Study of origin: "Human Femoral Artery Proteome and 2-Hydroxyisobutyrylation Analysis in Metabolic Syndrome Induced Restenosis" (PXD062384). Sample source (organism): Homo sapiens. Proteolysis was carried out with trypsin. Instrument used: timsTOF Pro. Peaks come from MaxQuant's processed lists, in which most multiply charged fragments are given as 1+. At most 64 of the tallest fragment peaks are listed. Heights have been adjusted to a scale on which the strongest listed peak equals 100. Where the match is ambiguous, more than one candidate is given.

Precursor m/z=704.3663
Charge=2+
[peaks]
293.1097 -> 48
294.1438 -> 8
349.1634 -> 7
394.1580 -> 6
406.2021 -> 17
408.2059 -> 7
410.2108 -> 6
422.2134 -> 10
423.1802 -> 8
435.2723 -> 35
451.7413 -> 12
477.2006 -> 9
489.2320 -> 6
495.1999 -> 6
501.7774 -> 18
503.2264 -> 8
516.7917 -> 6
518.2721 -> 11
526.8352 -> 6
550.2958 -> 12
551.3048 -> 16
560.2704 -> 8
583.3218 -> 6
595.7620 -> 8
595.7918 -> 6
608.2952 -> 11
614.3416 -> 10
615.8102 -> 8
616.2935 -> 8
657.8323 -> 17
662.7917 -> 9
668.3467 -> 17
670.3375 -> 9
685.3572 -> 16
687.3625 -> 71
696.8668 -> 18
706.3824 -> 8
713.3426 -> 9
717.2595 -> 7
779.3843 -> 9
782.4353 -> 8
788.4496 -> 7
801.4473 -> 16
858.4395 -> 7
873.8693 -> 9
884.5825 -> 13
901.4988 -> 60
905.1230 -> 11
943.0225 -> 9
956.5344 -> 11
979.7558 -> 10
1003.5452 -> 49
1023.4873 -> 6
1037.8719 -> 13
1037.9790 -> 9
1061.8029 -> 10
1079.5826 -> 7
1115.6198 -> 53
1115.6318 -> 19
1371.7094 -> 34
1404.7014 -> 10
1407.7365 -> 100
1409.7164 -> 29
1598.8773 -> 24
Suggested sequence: YEITTIHN(deam)LFR
Estimated probability: 99%
Theoretical neutral mass: 1406.7194 Da
Mass error: -1.0 ppm
From protein: Heparin cofactor 2 (SERPIND1, P05546)
Organism: Homo sapiens
Precursor neutral mass: 1406.718 Da
Annotated peaks: {"293.11": "b2+", "406.20": "b3+", "435.27": "y3+", "489.23": "b4-H2O+", "501.78": "y8++", "550.30": "y4+", "608.30": "b5+", "670.34": "y5-NH3+", "687.36": "y5+", "858.44": "b7+", "901.50": "y7+", "1115.62": "y9+", "1407.74": "p+"}